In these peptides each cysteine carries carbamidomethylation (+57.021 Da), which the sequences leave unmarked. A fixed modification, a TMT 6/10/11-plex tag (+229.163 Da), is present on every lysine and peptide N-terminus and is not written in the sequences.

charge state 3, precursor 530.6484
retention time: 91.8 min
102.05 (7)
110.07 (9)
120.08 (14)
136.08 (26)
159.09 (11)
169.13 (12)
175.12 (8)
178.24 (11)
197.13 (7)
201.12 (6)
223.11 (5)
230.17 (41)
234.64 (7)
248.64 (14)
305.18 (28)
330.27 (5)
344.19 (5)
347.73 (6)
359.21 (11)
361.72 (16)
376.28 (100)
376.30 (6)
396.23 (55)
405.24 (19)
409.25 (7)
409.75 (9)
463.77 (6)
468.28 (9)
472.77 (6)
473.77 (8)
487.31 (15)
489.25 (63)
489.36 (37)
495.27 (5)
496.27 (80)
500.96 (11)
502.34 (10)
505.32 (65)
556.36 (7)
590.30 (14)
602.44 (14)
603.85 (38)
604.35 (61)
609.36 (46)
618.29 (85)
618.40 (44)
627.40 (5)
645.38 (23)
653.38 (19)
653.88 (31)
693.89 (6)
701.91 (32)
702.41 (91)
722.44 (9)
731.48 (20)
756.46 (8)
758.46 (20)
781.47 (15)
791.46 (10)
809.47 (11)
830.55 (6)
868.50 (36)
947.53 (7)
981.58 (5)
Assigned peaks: Imm-E 102.05; Imm-H 110.07; Imm-Y 136.08; int. LS 201.12; whole tag 230.17; b(2)++ 248.64; b(3)++ 305.18; b(1)+ 359.21; b(4)++ 361.72; y(1)+ 376.28; b(5)-H2O++ 396.23; b(5)++ 405.24; a(2)+ 468.28; y(2)-H2O+ 487.31; b(2)+ 496.27; y(2)+ 505.32; b(3)+ 609.36; y(3)+ 618.40; b(4)+ 722.44; y(4)+ 781.47; b(5)-H2O+ 791.46; b(5)+ 809.47; y(5)+ 868.50; y(6)+ 981.58
Rank 1: EHLLSYLEK
Chance of being right: 99%
Mods: only the fixed ones; Chemical formula: C68[13C]8H122N14[15N]2O20; Precursor error: +0.2 ppm; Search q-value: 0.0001; Protein: Tropomodulin 3 (TMOD3, A0ABI7ZNA3); Protein positions: 67-75; Taxon: Felis catus; Precursor neutral mass: 1588.923 Da; Residues the ladder does not order: none

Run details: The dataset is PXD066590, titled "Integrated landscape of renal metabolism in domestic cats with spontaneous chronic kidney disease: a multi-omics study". Biological source: Felis catus. The digestion used trypsin. The data come from Orbitrap Fusion Lumos.